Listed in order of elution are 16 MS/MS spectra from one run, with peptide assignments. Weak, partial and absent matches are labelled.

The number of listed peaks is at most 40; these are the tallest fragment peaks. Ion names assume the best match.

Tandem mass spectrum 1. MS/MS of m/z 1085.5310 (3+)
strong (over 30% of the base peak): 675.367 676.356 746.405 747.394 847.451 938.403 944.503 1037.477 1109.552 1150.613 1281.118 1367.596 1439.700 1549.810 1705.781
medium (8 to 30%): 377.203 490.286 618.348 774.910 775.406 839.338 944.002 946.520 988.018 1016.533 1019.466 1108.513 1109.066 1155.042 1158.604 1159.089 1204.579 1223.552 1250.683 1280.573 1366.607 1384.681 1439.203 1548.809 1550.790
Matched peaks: y3 at 377.203; y4 at 490.286; y5 at 618.348; y6 at 675.367; y7 at 746.405; y22^2+ at 1109.552; y23^2+ at 1159.089; b7 at 839.338; b8 at 938.403; b9 at 1037.477; b9-H2O at 1019.466
Assignment: TSGEMFWVVSNGSPLQPAMVGFVSAGQITEK 85% / something unlisted 15%
Calculated mass: 3253.5788 Da
Share of listed intensity explained: 32%
Order not fixed by the main ion series: T1-W7, S10-S24, T29-K31

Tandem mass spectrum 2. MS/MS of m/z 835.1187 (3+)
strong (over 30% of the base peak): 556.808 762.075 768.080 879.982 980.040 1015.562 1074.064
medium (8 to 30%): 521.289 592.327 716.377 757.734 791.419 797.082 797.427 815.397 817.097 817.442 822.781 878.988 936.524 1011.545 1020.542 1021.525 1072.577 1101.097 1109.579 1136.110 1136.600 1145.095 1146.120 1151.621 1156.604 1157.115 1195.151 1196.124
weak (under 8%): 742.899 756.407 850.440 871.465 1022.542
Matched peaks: y15^2+ at 879.982; y16^2+ at 936.524; y17^2+ at 980.040; y18^2+ at 1015.562; y19^2+ at 1072.577; y20^2+ at 1101.097; y21^2+ at 1151.621; y21^3+ at 768.080; y22^2+ at 1195.151; y7-NH3 at 871.465
Assignment: ISTGNASLDDILSLTIESVLERR as its M+1 isotope 90%
Calculated mass: 2501.3337 Da
Share of listed intensity explained: 38%
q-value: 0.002
Order not fixed by the main ion series: D9-R23

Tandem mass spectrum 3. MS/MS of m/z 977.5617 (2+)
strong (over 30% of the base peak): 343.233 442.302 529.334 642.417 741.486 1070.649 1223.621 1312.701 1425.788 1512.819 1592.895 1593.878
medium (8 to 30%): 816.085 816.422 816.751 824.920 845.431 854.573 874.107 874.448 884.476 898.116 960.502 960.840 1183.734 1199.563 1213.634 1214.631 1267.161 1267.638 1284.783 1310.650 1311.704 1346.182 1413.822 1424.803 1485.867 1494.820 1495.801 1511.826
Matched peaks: y3 at 343.233; y4 at 442.302; y5 at 529.334; y6 at 642.417; y7 at 741.486; y8 at 854.573; y10 at 1070.649; y11 at 1183.734; y12 at 1284.783; y13 at 1413.822; b8 at 884.476; b11 at 1213.634; b12 at 1312.701; b13 at 1425.788; b14 at 1512.819; b14-H2O at 1494.820; b14-NH3 at 1495.801; b15-H2O at 1593.878; b11 isotope at 1214.631
Assignment: LQ(deam)NLAQ(deam)TLSELVLSVPVK 60% / LQN(deam)LAQ(deam)TLSELVLSVPVK 30%

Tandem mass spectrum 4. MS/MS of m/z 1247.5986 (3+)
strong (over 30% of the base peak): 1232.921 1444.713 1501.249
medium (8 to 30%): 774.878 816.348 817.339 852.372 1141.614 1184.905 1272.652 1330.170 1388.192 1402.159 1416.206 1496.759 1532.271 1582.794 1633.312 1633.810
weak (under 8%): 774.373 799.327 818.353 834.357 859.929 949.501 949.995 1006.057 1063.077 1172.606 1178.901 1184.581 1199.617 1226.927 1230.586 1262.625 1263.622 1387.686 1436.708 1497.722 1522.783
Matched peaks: y14 at 1522.783; y17^2+ at 949.501; y18^2+ at 1006.057; y21^2+ at 1141.614; y23^2+ at 1272.652; y24^2+ at 1330.170; y25^2+ at 1387.686; y26^2+ at 1416.206; y27^2+ at 1444.713; y28^2+ at 1501.249; y29^2+ at 1582.794; y30^2+ at 1633.312; b8 at 852.372; b8-H2O at 834.357; y17^2+ isotope at 949.995; y25^2+ isotope at 1388.192; y30^2+ isotope at 1633.810
Assignment: STNGDTYLGGDDFDSALIDFIASSYLQEAGIDLKK as its M+1 isotope 90%
Calculated mass: 3738.7788 Da
Share of listed intensity explained: 61%
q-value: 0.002
Order not fixed by the main ion series: S1-D5, F13-D14, S15-L17, D19-I21, A22-K35

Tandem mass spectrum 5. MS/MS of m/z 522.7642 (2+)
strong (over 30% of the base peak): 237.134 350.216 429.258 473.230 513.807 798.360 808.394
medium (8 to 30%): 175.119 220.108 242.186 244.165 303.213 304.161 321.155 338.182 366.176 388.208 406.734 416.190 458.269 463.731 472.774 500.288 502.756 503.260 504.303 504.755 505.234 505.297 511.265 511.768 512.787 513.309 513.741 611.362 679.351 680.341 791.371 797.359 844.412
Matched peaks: y1 at 175.119; y2 at 338.182; y5 at 679.351; y6 at 808.394; y7^2+ at 473.230; b2 at 237.134; b3 at 366.176; y2-NH3 at 321.155; y6-NH3 at 791.371
Assignment: VHQ(deam)QNVYR 98%
Calculated mass: 1043.5148 Da
Share of listed intensity explained: 37%
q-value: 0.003
Order not fixed by the main ion series: Q4-V6

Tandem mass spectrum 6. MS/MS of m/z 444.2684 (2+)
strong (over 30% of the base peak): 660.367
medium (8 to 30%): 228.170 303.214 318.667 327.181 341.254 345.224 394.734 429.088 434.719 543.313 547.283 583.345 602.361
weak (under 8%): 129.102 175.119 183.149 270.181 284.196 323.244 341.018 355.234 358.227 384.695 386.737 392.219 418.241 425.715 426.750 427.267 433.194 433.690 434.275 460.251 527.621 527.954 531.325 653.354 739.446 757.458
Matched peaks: y1 at 175.119; y3 at 345.224; y4 at 460.251; y5 at 547.283; y6 at 660.367; y7^2+ at 394.734; b2 at 228.170; b3 at 341.254; b5 at 543.313; b3-H2O at 323.244
Assignment: VKLSDLGR 99%
Calculated mass: 886.5236 Da
Share of listed intensity explained: 55%
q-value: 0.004
Order not fixed by the main ion series: L6-G7

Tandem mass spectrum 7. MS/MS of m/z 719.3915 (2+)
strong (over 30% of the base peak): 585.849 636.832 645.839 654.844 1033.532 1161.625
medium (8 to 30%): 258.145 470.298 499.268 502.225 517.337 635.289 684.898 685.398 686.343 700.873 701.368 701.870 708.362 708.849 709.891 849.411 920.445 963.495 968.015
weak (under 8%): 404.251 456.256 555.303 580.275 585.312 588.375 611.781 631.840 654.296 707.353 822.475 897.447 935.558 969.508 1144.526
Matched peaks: y3 at 404.251; y4 at 517.337; y5 at 588.375; y7 at 822.475; y8 at 935.558; b4 at 502.225; b6 at 686.343; b7 at 849.411; b8 at 920.445; b9 at 1033.532; b10 at 1161.625; b11^2+ at 645.839; y2-H2O at 258.145; b11-H2O^2+ at 636.832; prec-H2O^2+ at 709.891
Assignment: SREEIAYALKEK as its M+1 isotope 99%
Calculated mass: 1435.7671 Da
Share of listed intensity explained: 52%
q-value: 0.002
Order not fixed by the main ion series: S1-E4

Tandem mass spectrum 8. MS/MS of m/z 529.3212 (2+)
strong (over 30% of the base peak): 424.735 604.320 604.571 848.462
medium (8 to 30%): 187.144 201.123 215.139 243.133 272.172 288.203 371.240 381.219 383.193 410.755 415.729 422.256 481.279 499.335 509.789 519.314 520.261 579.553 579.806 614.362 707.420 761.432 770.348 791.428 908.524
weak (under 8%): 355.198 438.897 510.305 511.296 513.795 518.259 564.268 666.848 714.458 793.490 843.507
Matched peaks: y2 at 288.203; y6 at 714.458; y7 at 843.507; y7^2+ at 422.256; b2 at 215.139; b4-H2O at 383.193; a2 at 187.144
Assignment: TLEGLKQLR 40% / something unlisted 60%

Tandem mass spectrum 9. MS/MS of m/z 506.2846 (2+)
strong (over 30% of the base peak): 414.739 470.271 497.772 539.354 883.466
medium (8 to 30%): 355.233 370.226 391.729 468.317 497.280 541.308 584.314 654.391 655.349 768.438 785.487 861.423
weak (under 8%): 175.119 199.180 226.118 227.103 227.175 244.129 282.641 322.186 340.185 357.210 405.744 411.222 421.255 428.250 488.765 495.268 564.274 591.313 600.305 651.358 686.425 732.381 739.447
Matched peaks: y1 at 175.119; y2 at 322.186; y3 at 421.255; y4 at 584.314; y5 at 655.349; y6 at 768.438; y7 at 883.466; b2 at 244.129; b3 at 357.210; b4 at 428.250; b5 at 591.313; b2-H2O at 226.118; b2-NH3 at 227.103; b3-NH3 at 340.185; b4-NH3 at 411.222; prec-H2O^2+ at 497.280; prec-NH3^2+ at 497.772
Assignment: KN(deam)LAYVFR 99%
Calculated mass: 1010.5549 Da
Share of listed intensity explained: 38%
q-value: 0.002
Order not fixed by the main ion series: none

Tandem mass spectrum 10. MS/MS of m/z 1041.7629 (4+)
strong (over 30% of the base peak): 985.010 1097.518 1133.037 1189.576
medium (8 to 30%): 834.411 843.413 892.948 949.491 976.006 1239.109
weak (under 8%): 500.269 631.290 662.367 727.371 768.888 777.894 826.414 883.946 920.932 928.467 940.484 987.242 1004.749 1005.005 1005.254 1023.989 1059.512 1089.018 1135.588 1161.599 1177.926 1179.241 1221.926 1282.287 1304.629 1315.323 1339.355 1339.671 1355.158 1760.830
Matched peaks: y6 at 631.290; y17^2+ at 920.932; y21^2+ at 1097.518; y22^2+ at 1133.037; y23^2+ at 1189.576; y24^2+ at 1239.109; y24^3+ at 826.414; y25^2+ at 1304.629; y26^2+ at 1355.158; b5 at 500.269; b14^2+ at 727.371; b15^2+ at 777.894; b16^2+ at 843.413; b17^2+ at 892.948; b18^2+ at 949.491; b19^2+ at 985.010; b23^2+ at 1161.599; b34^3+ at 1177.926; b37^3+ at 1282.287; b38^3+ at 1315.323; b15-H2O^2+ at 768.888; b16-H2O^2+ at 834.411; b17-H2O^2+ at 883.946; b18-H2O^2+ at 940.484; b19-H2O^2+ at 976.006
Assignment: AIVESPPKLEGSNMTMVLAPANAPTRPAGKDEEEPSEVAE as its M+2 isotope 90%
Calculated mass: 4161.0246 Da
Share of listed intensity explained: 90%
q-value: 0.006
Order not fixed by the main ion series: A1-S5, P6-M14, P20-A23, P24-E34, P35-E37, A39-E40

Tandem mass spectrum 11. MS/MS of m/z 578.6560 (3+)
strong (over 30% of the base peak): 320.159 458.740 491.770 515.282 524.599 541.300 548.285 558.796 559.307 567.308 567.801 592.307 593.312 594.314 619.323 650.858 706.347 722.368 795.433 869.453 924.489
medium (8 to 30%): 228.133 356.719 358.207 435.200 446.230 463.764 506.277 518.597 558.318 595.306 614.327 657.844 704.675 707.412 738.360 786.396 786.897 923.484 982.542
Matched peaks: y3 at 435.200; y4 at 548.285; y5 at 619.323; y6 at 706.347; y11-NH3^2+ at 594.314
Assignment: KKGNTGQSLLSALEMR as its M+1 isotope 75% / something unlisted 25%

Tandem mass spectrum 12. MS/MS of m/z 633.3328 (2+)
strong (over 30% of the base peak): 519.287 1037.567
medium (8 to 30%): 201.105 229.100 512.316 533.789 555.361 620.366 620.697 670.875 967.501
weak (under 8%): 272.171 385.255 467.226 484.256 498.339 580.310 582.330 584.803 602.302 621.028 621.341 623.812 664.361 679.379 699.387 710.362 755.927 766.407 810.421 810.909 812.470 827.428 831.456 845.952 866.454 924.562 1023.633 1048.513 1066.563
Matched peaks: y6 at 664.361; y7 at 827.428; y9 at 1037.567; y9^2+ at 519.287; y10^2+ at 584.803; b2 at 229.100; b5 at 602.302; b9 at 1048.513; a2 at 201.105
Assignment: PMPLYAFVQ(deam)AK 95%
Calculated mass: 1264.6526 Da
Share of listed intensity explained: 48%
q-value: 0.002
Order not fixed by the main ion series: P3-L4, A6-Q9, A10-K11

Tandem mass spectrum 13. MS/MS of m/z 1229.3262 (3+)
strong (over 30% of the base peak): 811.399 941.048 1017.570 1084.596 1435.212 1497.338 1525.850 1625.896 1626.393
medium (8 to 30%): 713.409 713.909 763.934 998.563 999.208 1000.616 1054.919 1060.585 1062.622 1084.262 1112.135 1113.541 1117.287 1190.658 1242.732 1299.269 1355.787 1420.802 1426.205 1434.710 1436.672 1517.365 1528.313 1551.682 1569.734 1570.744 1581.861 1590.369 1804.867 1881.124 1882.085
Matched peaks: y9 at 1000.616; y13^2+ at 713.409; y14^2+ at 763.934; y18^2+ at 941.048; y19^2+ at 998.563; y20^2+ at 1062.622; y21^2+ at 1112.135; y25^2+ at 1355.787; y28^2+ at 1497.338; y29^2+ at 1525.850; y30^2+ at 1590.369; y31^2+ at 1625.896; y32^3+ at 1117.287; b17 at 1804.867; y30-NH3^2+ at 1581.861; y13^2+ isotope at 713.909; y31^2+ isotope at 1626.393
Assignment: DGYVAEGPGENIFIVKDGALLTPGRDSQILLGITR as its M+1 isotope 90%
Calculated mass: 3683.9523 Da
Share of listed intensity explained: 53%
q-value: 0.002
Order not fixed by the main ion series: D1-Y3, P8-E10, N11-I14, G18-L21, P23-D26, S27-R35

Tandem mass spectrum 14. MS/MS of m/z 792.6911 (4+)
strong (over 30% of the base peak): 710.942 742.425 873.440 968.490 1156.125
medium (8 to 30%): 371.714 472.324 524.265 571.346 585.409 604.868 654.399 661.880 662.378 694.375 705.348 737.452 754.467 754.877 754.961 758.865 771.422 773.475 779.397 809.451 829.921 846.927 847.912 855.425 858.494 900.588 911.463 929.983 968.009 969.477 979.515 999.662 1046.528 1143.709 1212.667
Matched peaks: y6 at 742.425; y6^2+ at 371.714; y14^2+ at 779.397; y15^2+ at 829.921; y16^2+ at 873.440; y17^2+ at 929.983; y18^2+ at 979.515; b5 at 571.346; b12^2+ at 604.868; b13^2+ at 654.399; b14^2+ at 710.942; b23^2+ at 1156.125; b24^2+ at 1212.667
Assignment: SIQ(deam)LKPVGTVLAVLSTDEGSAKDIPAWIQK as its M+2 isotope 90%
Calculated mass: 3164.7333 Da
Share of listed intensity explained: 48%
Order not fixed by the main ion series: S1-K5, P6-A12, D17-D23, P25-K30

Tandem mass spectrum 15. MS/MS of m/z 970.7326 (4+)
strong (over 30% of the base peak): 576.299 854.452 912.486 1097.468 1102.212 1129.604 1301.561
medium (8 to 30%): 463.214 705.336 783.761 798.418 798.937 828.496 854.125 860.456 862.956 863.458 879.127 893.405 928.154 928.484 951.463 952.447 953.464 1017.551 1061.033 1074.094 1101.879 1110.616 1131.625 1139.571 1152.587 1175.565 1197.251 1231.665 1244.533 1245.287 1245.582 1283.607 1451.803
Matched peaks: y5 at 463.214; y6 at 576.299; y7 at 705.336; y10 at 1097.468; y11 at 1244.533; y12 at 1301.561; b14^2+ at 798.418; b15^2+ at 862.956; b16^2+ at 912.486; b18^2+ at 1017.551; b19^2+ at 1074.094; b24^3+ at 879.127; b25^3+ at 928.154; b29^3+ at 1101.879; b30^3+ at 1139.571; b10-NH3 at 1152.587; b15-NH3^2+ at 854.452; b15^2+ isotope at 863.458; b25^3+ isotope at 928.484; b29^3+ isotope at 1102.212
Assignment: NFKIPLFGHDVEVVEVPILNSTEGFNDYELGDGSK as its M+1 isotope 85% / something unlisted 15%
Calculated mass: 3877.9050 Da
Share of listed intensity explained: 62%
Order not fixed by the main ion series: N1-V14, P17-I18, N20-E23, N26-Y28, G31-K35

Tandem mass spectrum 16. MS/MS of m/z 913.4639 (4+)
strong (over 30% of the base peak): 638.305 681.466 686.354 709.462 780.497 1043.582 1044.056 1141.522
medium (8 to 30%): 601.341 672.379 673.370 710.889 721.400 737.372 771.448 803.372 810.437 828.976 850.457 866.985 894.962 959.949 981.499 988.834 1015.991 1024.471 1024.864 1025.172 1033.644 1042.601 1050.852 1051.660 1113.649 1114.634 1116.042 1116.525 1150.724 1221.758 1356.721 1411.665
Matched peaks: y7 at 721.400; y14^2+ at 710.889; y16^2+ at 810.437; y17^2+ at 866.985; y29^3+ at 988.834; y31^3+ at 1050.852; b7 at 686.354; y13-H2O^2+ at 673.370
Assignment: GVVMLGEPGGSYEEQAAELIQAGGFNKPVAAFISGR as its M+1 isotope 60% / something unlisted 40%

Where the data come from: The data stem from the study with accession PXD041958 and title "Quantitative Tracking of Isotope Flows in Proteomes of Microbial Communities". Conditions of this sample: organism: acid mine drainage microbial community; material: biofilm; time: time point 0; setting: laboratory bioreactor, 40 °C, aerobic. enzyme=trypsin. Peptides were fragmented with CID and the spectra were recorded on LTQ Orbitrap Velos.